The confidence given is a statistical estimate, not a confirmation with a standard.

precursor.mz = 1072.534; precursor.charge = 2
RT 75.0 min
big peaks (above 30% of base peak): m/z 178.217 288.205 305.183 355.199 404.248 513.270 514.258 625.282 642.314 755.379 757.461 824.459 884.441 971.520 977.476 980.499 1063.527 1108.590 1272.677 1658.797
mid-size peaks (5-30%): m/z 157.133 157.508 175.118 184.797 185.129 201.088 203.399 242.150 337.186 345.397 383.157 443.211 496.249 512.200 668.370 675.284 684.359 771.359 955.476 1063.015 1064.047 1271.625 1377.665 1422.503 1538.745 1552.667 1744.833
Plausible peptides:
1. ALSTIGESNYHFGVTYVGTK: 99%
Modifications: none | Elemental formula: C97H146N24O31 | Monoisotopic mass: 2143.0586 Da | Intensity explained: 37% | Bonds covered: 10 of 19 | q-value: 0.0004 | Source protein: Mitochondrial import receptor subunit TOM40 homolog (TOMM40, O96008) | Location: 120-139 | Protein's organism: Homo sapiens | Neutral mass: 2143.053 Da
Marked peaks: 157.133: a2 | 185.129: b2 | 305.183: y3 | 355.199: b4-H2O | 404.248: y4 | 668.370: y6 | 684.359: y12-H2O^2 | 824.459: y8 | 971.520: y9 | 980.499: y18^2 | 1063.527: precursor-H2O^2 | 1064.047: precursor-NH3^2 | 1108.590: y10 | 1271.625: y11 | 1377.665: b13 | 1658.797: y15

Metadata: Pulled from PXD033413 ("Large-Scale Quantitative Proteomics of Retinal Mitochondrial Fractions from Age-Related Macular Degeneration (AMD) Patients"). Biological source: Homo sapiens. The proteins were cleaved with trypsin. Instrument for these spectra: Orbitrap Fusion Lumos.